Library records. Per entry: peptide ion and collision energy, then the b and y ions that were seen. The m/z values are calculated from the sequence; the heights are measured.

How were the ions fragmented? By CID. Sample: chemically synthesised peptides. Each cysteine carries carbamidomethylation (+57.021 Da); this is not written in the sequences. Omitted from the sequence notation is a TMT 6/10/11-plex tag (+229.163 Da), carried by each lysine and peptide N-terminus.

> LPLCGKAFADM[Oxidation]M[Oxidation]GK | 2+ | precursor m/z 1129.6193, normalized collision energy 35
343.254	6	b(1)
376.276	7	y(1)
433.297	5	y(2)
440.307	2	b(2)
553.391	5	b(3)
580.333	1	y(3)
599.873	4	b(7)(2+)
708.926	1	b(9)(2+)
713.422	6	b(4)
727.368	24	y(4)
744.901	1	y(9)(2+)
766.439	15	b(10)(2+)
770.443	6	b(5)
773.412	2	y(10)(2+)
842.395	3	y(5)
853.427	3	y(11)(2+)
909.969	2	y(12)(2+)
913.432	4	y(6)
941.985	1	b(13)(2+)
958.496	56	y(13)(2+)
1060.500	6	y(7)
1198.738	3	b(7)
1345.807	9	b(8)
1416.844	9	b(9)
1488.796	2	y(9)
1531.871	100	b(10)
1545.817	4	y(10)
1678.906	5	b(11)
1705.848	3	y(11)
1818.932	2	y(12)
1825.942	2	b(12)
1882.963	2	b(13)
1915.984	17	y(13)

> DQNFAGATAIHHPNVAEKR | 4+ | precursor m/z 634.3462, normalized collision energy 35
244.824	2	y(4)(3+)
266.692	11	y(2)(2+)
331.213	2	y(3)(2+)
345.197	8	b(1)
393.898	6	y(8)(3+)
416.266	6	y(5)(2+)
439.584	19	y(9)(3+)
473.256	11	b(2)
477.279	11	y(10)(3+)
498.255	6	b(12)(3+)
500.958	8	y(11)(3+)
521.814	57	y(7)(2+)
530.606	9	b(13)(3+)
532.377	11	y(2)
534.641	19	y(12)(3+)
558.320	11	y(13)(3+)
568.620	6	b(14)(3+)
577.327	13	y(14)(3+)
587.299	32	b(3)
590.343	100	y(8)(2+)
601.006	42	y(15)(3+)
601.643	38	b(15)(3+)
625.322	100	b(16)(3+)
650.029	8	y(16)(3+)
658.873	70	y(9)(2+)
661.419	2	y(3)
668.336	9	b(17)(3+)
678.349	38	b(11)(2+)
688.043	9	y(17)(3+)
715.415	21	y(10)(2+)
730.729	13	y(18)(3+)
734.367	25	b(4)
746.878	13	b(12)(2+)
750.933	36	y(11)(2+)
787.422	19	b(18)(3+)
801.457	32	y(12)(2+)
805.404	11	b(5)
836.976	11	y(13)(2+)
852.426	4	b(14)(2+)
862.426	13	b(6)
865.487	30	y(14)(2+)
901.005	9	y(15)(2+)
901.960	6	b(15)(2+)
933.463	13	b(7)
1002.000	9	b(17)(2+)
1042.621	8	y(7)
1105.548	4	b(9)
1218.632	9	b(10)

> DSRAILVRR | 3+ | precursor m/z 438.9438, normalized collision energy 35
175.119	17	y(1)
294.669	7	b(3)(2+)
330.187	3	b(4)(2+)
345.197	76	b(1)
364.250	1	y(6)(2+)
386.729	26	b(5)(2+)
430.288	7	y(3)
432.229	4	b(2)
485.817	100	y(8)(2+)
492.806	4	b(7)(2+)
543.373	3	y(4)
570.856	60	b(8)(2+)
656.457	1	y(5)
727.494	1	y(6)

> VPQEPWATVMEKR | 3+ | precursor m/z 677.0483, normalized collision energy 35
266.692	3	y(2)(2+)
329.239	13	b(1)
532.377	4	y(2)
554.350	2	b(3)
625.350	1	y(8)(2+)
661.419	4	y(3)
683.393	6	b(4)
738.398	3	y(10)(2+)
792.460	2	y(4)
802.427	2	y(11)(2+)
850.953	100	y(12)(2+)
891.528	3	y(5)
928.013	6	b(12)(2+)
992.576	2	y(6)
1063.613	2	y(7)
1346.745	2	y(9)

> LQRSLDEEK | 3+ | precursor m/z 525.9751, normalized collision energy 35
314.211	2	b(3)(2+)
343.254	1	b(1)
357.727	1	b(4)(2+)
376.276	4	y(1)
414.269	1	b(5)(2+)
471.313	23	b(2)
505.318	100	y(2)
536.303	2	b(7)(2+)
600.825	2	b(8)(2+)
634.361	13	y(3)
749.388	2	y(4)

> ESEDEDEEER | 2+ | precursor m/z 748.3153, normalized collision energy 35
304.162	29	y(2)
359.213	12	b(1)
433.204	11	y(3)
446.245	4	b(2)
525.697	1	y(8)(2+)
562.247	74	y(4)
575.287	21	b(3)
677.274	16	y(5)
690.314	85	b(4)
806.316	48	y(6)
819.357	18	b(5)
921.343	10	y(7)
934.384	100	b(6)
1050.386	7	y(8)
1063.427	17	b(7)
1137.418	15	y(9)
1192.469	41	b(8)
1321.512	20	b(9)

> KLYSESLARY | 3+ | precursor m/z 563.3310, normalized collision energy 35
294.218	27	b(1)(2+)
350.760	45	b(2)(2+)
432.291	55	b(3)(2+)
475.807	27	b(4)(2+)
540.329	73	b(5)(2+)
583.845	82	b(6)(2+)
609.336	36	y(5)
640.387	73	b(7)(2+)
675.905	100	b(8)(2+)
738.378	9	y(6)
825.410	45	y(7)
988.473	18	y(8)
1101.557	9	y(9)

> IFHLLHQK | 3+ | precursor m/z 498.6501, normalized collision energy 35
314.194	35	b(3)(2+)
321.200	100	y(3)(2+)
343.254	3	b(1)
370.736	52	b(4)(2+)
376.276	56	y(1)
377.742	27	y(4)(2+)
427.279	20	b(5)(2+)
434.284	15	y(5)(2+)
490.323	15	b(2)
502.814	2	y(6)(2+)
504.334	50	y(2)
559.837	33	b(7)(2+)
576.348	6	y(7)(2+)
627.382	41	b(3)
641.393	49	y(3)
740.466	34	b(4)
754.477	8	y(4)
853.550	63	b(5)
867.561	1	y(5)
990.609	1	b(6)

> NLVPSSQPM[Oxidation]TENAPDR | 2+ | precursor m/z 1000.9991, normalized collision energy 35
344.213	23	b(1)
457.297	46	b(2)
458.236	12	y(4)
556.366	100	b(3)
572.279	8	y(5)
827.482	4	b(6)
955.541	19	b(7)
1046.457	12	y(9)
1429.719	8	b(11)
1445.633	100	y(13)
1544.701	12	y(14)
1614.799	4	b(13)
1826.879	8	b(15)

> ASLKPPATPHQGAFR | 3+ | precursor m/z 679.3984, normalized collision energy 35
301.207	14	b(1)
322.187	3	y(2)
358.185	9	y(6)(2+)
388.239	11	b(2)
393.224	3	y(3)
406.712	5	y(7)(2+)
429.794	100	b(4)(2+)
450.246	12	y(4)
457.236	6	y(8)(2+)
478.321	17	b(5)(2+)
492.754	5	y(9)(2+)
501.323	19	b(3)
526.847	6	b(6)(2+)
541.281	5	y(10)(2+)
562.366	36	b(7)(2+)
578.305	14	y(5)
589.807	42	y(11)(2+)
612.889	67	b(8)(2+)
661.416	25	b(9)(2+)
715.363	9	y(6)
729.945	23	b(10)(2+)
768.436	22	y(12)(2+)
793.975	6	b(11)(2+)
812.416	78	y(7)
822.485	11	b(12)(2+)
824.978	6	y(13)(2+)
858.004	12	b(13)(2+)
858.581	39	b(4)
868.494	34	y(14)(2+)
913.464	33	y(8)
931.538	52	b(14)(2+)
984.501	5	y(9)
1081.554	16	y(10)
1123.724	3	b(7)
1178.607	69	y(11)
1224.772	6	b(8)

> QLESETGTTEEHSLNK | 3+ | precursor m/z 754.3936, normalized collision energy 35
345.721	6	y(4)(2+)
358.229	6	b(1)
376.276	25	y(1)
414.250	18	y(5)(2+)
471.313	4	b(2)
478.772	10	y(6)(2+)
490.319	41	y(2)
543.293	4	y(7)(2+)
593.817	10	y(8)(2+)
600.355	18	b(3)
603.403	47	y(3)
644.341	14	y(9)(2+)
672.852	8	y(10)(2+)
687.387	12	b(4)
690.435	100	y(4)
723.375	37	y(11)(2+)
786.373	41	b(12)(2+)
787.897	8	y(12)(2+)
816.430	25	b(5)
827.494	22	y(5)
829.889	53	b(13)(2+)
831.413	14	y(13)(2+)
886.431	20	b(14)(2+)
917.478	10	b(6)
943.452	27	b(15)(2+)
952.476	10	y(15)(2+)
956.536	10	y(6)
974.499	8	b(7)
1075.547	18	b(8)
1085.579	8	y(7)
1176.595	6	b(9)
1186.627	4	y(8)
1287.674	6	y(9)
1305.637	14	b(10)
1434.680	33	b(11)